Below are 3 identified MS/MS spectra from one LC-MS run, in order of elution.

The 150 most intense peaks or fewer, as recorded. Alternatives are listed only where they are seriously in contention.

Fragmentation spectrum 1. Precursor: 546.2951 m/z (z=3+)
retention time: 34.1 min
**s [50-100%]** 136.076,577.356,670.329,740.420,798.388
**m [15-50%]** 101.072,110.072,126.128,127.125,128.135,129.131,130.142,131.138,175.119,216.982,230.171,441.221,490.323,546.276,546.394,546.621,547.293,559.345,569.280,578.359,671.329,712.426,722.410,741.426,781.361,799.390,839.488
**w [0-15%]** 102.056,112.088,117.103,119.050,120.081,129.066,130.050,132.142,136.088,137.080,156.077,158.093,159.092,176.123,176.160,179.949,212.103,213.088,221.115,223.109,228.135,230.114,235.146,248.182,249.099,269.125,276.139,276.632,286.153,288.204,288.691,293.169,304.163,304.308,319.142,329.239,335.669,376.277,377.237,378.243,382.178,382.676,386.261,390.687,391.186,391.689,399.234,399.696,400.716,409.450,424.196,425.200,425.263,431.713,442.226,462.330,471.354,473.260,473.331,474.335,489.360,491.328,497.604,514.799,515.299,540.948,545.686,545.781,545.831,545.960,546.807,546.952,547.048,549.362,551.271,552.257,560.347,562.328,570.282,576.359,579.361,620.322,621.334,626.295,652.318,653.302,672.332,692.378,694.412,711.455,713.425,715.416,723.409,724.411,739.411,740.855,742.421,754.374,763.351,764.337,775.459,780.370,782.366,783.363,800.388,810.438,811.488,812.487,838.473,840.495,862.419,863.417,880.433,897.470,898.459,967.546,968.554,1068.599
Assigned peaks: y(1) +R 175.12, y(2) +E 304.16, y(3) +H 441.22, y(3)++ 221.12, y(4) +Q 569.28, y(5) +T 670.33, y(5)++ 335.67, y(6) +Q 798.39, y(6)++ 399.70, b(1) +[TMT6plex]-F 377.24, b(2) +L 490.32, b(3) +S 577.36, b(4) +Y 740.42, b(5) +V 839.49, b(6) +Q 967.55, b(7) +T 1068.60, y(1)-NH3 158.09, y(2)-H2O 286.15, y(3)-NH3 424.20, y(4)-H2O 551.27, y(4)-NH3 552.26, y(4)-H2O++ 276.14, y(4)-NH3++ 276.63, y(5)-H2O 652.32, y(5)-NH3 653.30, y(6)-H2O 780.37, y(6)-NH3 781.36, y(6)-NH3++ 391.19, y(7)-NH3 880.43, b(3)-H2O 559.35, b(4)-H2O 722.41, a(2) 462.33, a(3) 549.36, a(4) 712.43, a(5) 811.49, int(QT-H2O) 212.10, int(VQ) 228.14, int(QT) 230.11, imm Q 101.07, imm E 102.06, imm H 110.07, imm R-NH3 112.09, imm F 120.08, imm Y 136.08, tag ion 230.17, reporter 126.13, reporter 127.13, reporter 128.14, reporter 129.13, reporter 130.14, reporter 131.14, reporter M+1 132.14, imm Y M+1 137.08, y(1) M+1 176.12, b(1) M+1 378.24, y(6)-NH3++ M+1 391.69, y(3)-NH3 M+1 425.20, y(3) M+1 442.23, b(2) M+1 491.33, b(3)-H2O M+1 560.35, y(4) M+1 570.28, b(3) M+1 578.36, b(3) M+2 579.36, y(5) M+1 671.33, y(5) M+2 672.33, a(4) M+1 713.43, b(4)-H2O M+1 723.41, b(4)-H2O M+2 724.41, b(4) M+1 741.43, y(6)-NH3 M+1 782.37, y(6)-NH3 M+2 783.36, y(6) M+1 799.39, y(6) M+2 800.39, a(5) M+1 812.49, b(5) M+1 840.50, b(6) M+1 968.55
Sequences that fit:
* [TMT6plex]-FLSYVQTQHER (confident)
Error: +3.8 ppm

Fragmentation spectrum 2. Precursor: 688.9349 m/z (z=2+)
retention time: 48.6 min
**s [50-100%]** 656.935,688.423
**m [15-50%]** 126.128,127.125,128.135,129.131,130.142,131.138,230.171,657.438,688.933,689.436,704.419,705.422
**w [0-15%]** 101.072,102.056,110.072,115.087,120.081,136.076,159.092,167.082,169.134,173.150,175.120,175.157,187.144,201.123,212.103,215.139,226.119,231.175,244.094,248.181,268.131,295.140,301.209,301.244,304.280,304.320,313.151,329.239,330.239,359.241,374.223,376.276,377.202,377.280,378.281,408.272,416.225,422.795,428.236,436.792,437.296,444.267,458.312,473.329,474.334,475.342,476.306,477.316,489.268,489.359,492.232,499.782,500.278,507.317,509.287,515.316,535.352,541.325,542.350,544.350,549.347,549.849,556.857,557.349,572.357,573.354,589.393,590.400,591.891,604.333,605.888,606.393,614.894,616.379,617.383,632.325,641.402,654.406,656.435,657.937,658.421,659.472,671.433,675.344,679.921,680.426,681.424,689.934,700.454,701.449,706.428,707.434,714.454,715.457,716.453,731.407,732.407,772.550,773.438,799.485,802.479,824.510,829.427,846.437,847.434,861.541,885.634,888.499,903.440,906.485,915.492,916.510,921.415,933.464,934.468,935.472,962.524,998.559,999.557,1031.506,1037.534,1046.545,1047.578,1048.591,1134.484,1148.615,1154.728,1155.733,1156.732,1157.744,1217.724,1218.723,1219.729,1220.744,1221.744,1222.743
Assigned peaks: y(1) +K[TMT6plex] 376.28, y(2) +L 489.36, y(4) +GL 659.47, y(5) +I 772.55, y(6) +L 885.63, b(1) +[TMT6plex]-M[Oxidation] 377.20, b(2) +D 492.23, b(6) 888.50, b(2)-CH4SO 428.24, b(4)-CH4SO 654.41, b(6)-CH4SO 824.51, parent-CH4SO++ 656.94, parent-H2O++ 679.92, parent++ 688.93, tag ion 230.17, reporter 126.13, reporter 127.13, reporter 128.14, reporter 129.13, reporter 130.14, reporter 131.14, tag ion M+1 231.18, y(1) M+1 377.28, y(1) M+2 378.28, parent-CH4SO++ M+1 657.44, parent-CH4SO++ M+2 657.94, parent-H2O++ M+1 680.43, parent++ M+1 689.44, parent++ M+2 689.93
Sequences that fit:
* [TMT6plex]-M[Oxidation]DLIGLLK[TMT6plex] (fairly confident)
Error: +2.8 ppm
Likely also present: [TMT6plex]-VFLDPNTLSDDGTVALR [z=3] - y(1) 175.12, y(3) 359.24, y(4) 458.31, b(2) 476.31, b(3) 589.39, y(6) 616.38, b(4) 704.42, y(7) 731.41, y(8) 846.44, y(9) 933.46, y(10) 1046.55

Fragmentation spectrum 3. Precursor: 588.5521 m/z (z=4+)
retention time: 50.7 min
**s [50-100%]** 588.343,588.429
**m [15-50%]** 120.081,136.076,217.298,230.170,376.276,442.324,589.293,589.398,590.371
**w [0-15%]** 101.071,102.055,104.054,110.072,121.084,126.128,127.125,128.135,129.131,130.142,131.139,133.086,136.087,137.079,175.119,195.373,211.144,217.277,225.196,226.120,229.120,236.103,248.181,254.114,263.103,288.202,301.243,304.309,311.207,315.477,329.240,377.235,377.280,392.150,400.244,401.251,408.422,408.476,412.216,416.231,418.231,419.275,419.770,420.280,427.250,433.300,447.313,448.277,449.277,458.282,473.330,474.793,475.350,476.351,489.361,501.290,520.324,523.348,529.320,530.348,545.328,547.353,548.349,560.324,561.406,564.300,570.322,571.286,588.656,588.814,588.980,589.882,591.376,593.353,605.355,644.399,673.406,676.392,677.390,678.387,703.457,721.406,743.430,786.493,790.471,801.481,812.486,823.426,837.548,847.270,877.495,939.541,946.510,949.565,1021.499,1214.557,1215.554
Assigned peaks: y(1) +K[TMT6plex] 376.28, y(2) +V 475.35, y(3) +D 590.37, y(4) +L 703.46, b(2) +[TMT6plex]-AD 416.23, b(3) +I 529.32, b(4) +F 676.39, b(5) +M[Oxidation] 823.43, b(8) +FDE 1214.56, y(8)-H2O++ 560.32, imm E 102.06, imm M 104.05, imm F 120.08, imm Y 136.08, tag ion 230.17, reporter 126.13, reporter 127.13, reporter 128.14, reporter 129.13, reporter 130.14, reporter 131.14, imm F M+1 121.08, imm Y M+1 137.08, y(1) M+1 377.28, y(2) M+1 476.35, y(3) M+1 591.38, b(8) M+1 1215.55
Sequences that fit:
* [TMT6plex]-ADIFM[Oxidation]FDEPSSYLDVK[TMT6plex] (confident)
Error: -0.7 ppm

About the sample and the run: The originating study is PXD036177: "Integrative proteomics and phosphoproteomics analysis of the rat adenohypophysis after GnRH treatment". Taxon: Rattus norvegicus. Conditions of this sample: material: adenohypophysis; multiplexed conditions: negative control and GnRH (gonadorelin) treated. Cleavage enzyme: trypsin. Instrument = Q Exactive HF; fragmentation = HCD.